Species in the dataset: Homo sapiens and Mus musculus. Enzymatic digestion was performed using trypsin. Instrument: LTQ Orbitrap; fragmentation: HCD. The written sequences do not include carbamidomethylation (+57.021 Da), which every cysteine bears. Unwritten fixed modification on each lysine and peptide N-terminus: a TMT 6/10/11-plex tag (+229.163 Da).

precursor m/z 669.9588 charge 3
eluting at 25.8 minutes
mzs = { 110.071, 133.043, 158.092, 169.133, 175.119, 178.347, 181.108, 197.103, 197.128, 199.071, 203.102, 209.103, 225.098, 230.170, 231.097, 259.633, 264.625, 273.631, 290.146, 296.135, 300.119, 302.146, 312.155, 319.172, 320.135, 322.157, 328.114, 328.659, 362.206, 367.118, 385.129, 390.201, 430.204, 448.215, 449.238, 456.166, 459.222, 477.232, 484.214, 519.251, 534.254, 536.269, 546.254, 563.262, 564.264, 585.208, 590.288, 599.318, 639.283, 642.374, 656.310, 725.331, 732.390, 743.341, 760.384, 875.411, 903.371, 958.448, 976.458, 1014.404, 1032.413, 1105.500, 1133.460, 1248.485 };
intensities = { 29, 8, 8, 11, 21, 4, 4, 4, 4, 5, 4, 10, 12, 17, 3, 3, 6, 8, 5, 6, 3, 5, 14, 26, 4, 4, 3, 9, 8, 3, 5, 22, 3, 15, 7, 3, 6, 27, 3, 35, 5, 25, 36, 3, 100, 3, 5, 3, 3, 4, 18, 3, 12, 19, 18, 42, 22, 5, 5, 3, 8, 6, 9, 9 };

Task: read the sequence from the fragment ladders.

Precursor (3+) at m/z 669.9588: neutral mass 2006.855 Da.

With water plus a proton (19.018) as the starting point, the y ladder from the C-terminus reads:
y1 175.119: +156.101 = R
y3 319.172: +144.053 = perhaps G + S (order unknown)
y4 448.215: +129.043 = E
y5 519.251: +71.036 = A
y6 656.310: +137.059 = H
y7 743.341: +87.031 = S
y8 903.371: +160.030 = C(+57.02)
y9 1032.413: +129.042 = E
y10 1133.460: +101.047 = T
y11 1248.485: +115.025 = D
Spacing between the final y ion and MH+: 759.38 = an unread stretch

b series, N-terminal end first, starting from the mass of a proton (1.007):
b1 390.201: +389.194 = C(+57.02) with the terminal +229.16
b2 477.232: +87.031 = S
b3 564.264: +87.032 = S
b5 760.384: +196.120 = perhaps P + V (order unknown)
b6 875.411: +115.027 = D
b7 976.458: +101.047 = T
b8 1105.500: +129.042 = E

What the steps support is CSS[196.120]DTECSHAE[144.053]R; they leave the rest open.

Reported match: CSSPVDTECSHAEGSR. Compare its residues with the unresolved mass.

PV weighs 196.121, for the gap of 196.120.
GS weighs 144.053, for the gap of 144.053.
The whole peptide comes to 2006.862 Da, against 2006.855 measured.

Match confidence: 0.99
Peak annotations: 564.264 -> b3, 875.411 -> b6, 546.254 -> b3-H2O, 519.251 -> y5, 110.071 -> immonium H, 477.232 -> b2, 319.172 -> y3, 536.269 -> a3, 903.371 -> y8, 390.201 -> b1, 175.119 -> y1, 743.341 -> y7, 760.384 -> b5, 656.310 -> y6, 230.170 -> intact tag, 448.215 -> y4, 312.155 -> internal PVD, 732.390 -> a5, 225.098 -> internal SH, 169.133 -> internal PV-CO, 209.103 -> internal HA, 328.659 -> y6^2, 1133.460 -> y10, 1248.485 -> y11, 133.043 -> immonium C(cam), 1032.413 -> y9, 362.206 -> a1, 158.092 -> y1-NH3, 449.238 -> a2, 459.222 -> b2-H2O, 1105.500 -> b8, 296.135 -> internal SHA, 976.458 -> b7, 958.448 -> b7-H2O, 385.129 -> internal CSH, 302.146 -> y3-NH3, 197.128 -> internal PV, 197.103 -> internal SH-CO, 181.108 -> internal HA-CO, 203.102 -> internal TE-CO, 1014.404 -> y9-H2O, 367.118 -> internal CSH-H2O, 231.097 -> internal TE, 430.204 -> y4-H2O, 456.166 -> internal CSHA, 725.331 -> y7-H2O, 639.283 -> y6-NH3